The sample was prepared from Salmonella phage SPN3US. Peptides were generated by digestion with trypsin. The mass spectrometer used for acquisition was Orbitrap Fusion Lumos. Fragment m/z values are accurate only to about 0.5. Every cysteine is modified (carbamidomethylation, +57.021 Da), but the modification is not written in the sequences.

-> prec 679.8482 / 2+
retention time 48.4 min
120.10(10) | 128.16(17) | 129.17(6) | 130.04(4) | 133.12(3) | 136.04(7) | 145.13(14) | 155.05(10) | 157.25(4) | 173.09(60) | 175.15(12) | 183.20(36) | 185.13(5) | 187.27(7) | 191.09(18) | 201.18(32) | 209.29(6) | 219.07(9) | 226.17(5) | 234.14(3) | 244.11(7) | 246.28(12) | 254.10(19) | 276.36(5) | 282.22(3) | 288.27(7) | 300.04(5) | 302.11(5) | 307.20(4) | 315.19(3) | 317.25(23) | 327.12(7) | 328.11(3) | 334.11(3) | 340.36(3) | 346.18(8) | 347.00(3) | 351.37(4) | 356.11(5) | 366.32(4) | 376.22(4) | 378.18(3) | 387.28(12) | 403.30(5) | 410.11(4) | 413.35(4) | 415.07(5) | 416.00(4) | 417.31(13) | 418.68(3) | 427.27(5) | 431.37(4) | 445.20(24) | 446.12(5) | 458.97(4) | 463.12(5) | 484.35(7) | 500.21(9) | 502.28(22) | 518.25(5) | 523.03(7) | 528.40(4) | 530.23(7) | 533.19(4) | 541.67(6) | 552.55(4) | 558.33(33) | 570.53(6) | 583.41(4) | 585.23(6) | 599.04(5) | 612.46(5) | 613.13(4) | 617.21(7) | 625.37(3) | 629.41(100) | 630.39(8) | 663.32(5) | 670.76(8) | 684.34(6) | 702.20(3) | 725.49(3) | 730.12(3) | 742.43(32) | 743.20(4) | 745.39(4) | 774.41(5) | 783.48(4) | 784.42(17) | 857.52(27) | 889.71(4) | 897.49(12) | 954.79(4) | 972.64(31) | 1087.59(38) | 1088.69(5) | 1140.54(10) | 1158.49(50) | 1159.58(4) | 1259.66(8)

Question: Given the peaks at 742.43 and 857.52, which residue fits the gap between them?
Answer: Delta = 115.09; match: aspartate (D) (residue mass 115.03).

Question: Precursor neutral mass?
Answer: The calculation (m/z − 1.00728) × 2 returns 1357.682 Da.

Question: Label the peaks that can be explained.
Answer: 175.15 = y1 +R; 246.28 = y2 +A; 317.25 = y3 +A; 445.20 = y4 +Q; 558.33 = y5 +L; 629.41 = y6 +A; 315.19 = y6++; 742.43 = y7 +I; 857.52 = y8 +D; 972.64 = y9 +D; 1087.59 = y10 +D; 1158.49 = y11 +A; 1259.66 = y12 +T; 201.18 = b2 +VT; 387.28 = b4 +AD; 502.28 = b5 +D; 617.21 = b6 +D; 157.25 = y1-H2O; 427.27 = y4-H2O; 612.46 = y6-NH3; 725.49 = y7-NH3; 1140.54 = y11-H2O; 183.20 = b2-H2O; 254.10 = b3-H2O; 783.48 = b8-H2O; 784.42 = b8-NH3; 897.49 = b9-NH3; 173.09 = a2; 244.11 = a3; 670.76 = precursor-H2O++; 446.12 = y4 isotope; 1088.69 = y10 isotope; 1159.58 = y11 isotope

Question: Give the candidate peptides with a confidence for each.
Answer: VTADDDIALQAAR
Probability: 99%

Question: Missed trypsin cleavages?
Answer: The peptide contains none.

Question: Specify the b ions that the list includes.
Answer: b2, b4, b5 and b6.

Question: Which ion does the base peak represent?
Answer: Ion: y6. m/z: 629.41. Corresponds to the last 6 residues (ALQAAR), charge 1+.

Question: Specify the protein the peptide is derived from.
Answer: Putative thymidylate kinase (SPN3US_0100, G5DEJ3), residues 187 to 199.